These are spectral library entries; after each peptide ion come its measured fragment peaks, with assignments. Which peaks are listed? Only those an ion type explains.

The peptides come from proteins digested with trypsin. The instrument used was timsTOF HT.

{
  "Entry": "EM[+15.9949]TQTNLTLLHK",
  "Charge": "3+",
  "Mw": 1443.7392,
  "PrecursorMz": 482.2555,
  "mz_values": [266.1606,284.1690,360.1219,364.2339,397.2588,510.3385,584.8323,585.3396,589.2249,593.3769,607.2357,611.3870,724.4788,838.5103,922.5406,939.5617,1049.6183,1150.6526,1168.6844],
  "intensity_values": [9.95,13.09,10.55,14.07,20.80,63.18,9.85,10.05,10.25,11.74,10.60,100.00,21.29,28.37,10.20,20.04,9.70,18.55,14.98],
  "annotation": ["y2-H2O","y2","b3-H2O","int LLH","y3","y4","y10^2+","y10^2+ 13C","b5-H2O","y5-H2O","b5","y5","y6","y7","y8-NH3","y8","y9-H2O","y10-H2O","y10"]
}
Conf.: 99%